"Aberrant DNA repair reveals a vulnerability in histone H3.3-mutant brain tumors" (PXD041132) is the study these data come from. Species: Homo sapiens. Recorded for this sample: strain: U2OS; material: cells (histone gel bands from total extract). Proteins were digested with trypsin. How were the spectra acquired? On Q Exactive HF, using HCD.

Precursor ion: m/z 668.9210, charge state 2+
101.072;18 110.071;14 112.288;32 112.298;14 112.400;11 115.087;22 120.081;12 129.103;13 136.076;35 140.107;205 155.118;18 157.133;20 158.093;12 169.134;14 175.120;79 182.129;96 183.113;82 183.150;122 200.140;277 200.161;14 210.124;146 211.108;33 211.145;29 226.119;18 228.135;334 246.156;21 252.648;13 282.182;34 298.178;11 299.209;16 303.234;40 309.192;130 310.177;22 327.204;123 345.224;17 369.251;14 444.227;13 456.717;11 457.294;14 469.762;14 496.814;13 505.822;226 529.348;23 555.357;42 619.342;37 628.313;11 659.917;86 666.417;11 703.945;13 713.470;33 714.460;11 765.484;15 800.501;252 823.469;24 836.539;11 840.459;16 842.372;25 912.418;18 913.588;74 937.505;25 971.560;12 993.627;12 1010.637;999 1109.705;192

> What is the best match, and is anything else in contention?
QVVPISK[Propionyl]K[Propionyl]VAR, 90%

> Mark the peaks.
  175.120 y1 +R
  246.156 y2 +A
  345.224 y3 +V
  529.348 y4 +K[Propionyl]
  713.470 y5 +K[Propionyl]
  800.501 y6 +S
  913.588 y7 +I
  457.294 y7++
  1010.637 y8 +P
  505.822 y8++
  1109.705 y9 +V
  555.357 y9++
  228.135 b2 +QV
  327.204 b3 +V
  496.814 b8++
  158.093 y1-NH3
  210.124 b2-H2O
  211.108 b2-NH3
  309.192 b3-H2O
  310.177 b3-NH3
  101.072 a1
  200.140 a2
  299.209 a3
  659.917 precursor-H2O++
  183.150 PI-CO internal
  211.145 PI internal
  298.178 PIS internal
  369.251 K[Propionyl]K[Propionyl] internal
  666.417 PISK[Propionyl]K[Propionyl] internal
  765.484 PISK[Propionyl]K[Propionyl]V internal

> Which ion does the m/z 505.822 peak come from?
You are looking at y8++ at m/z 505.822, which corresponds to the last 8 residues (PISKKVAR), charge 2+.

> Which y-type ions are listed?
y1, y2, y3, y4, y5, y6, y7, y8 and y9.

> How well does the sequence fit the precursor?
Referenced to the computed m/z of 668.9192, the error is +2.7 ppm.

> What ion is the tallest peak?
The peak at m/z 1010.637 is the ion y8, which here means the last 8 residues (PISKKVAR), charge 1+.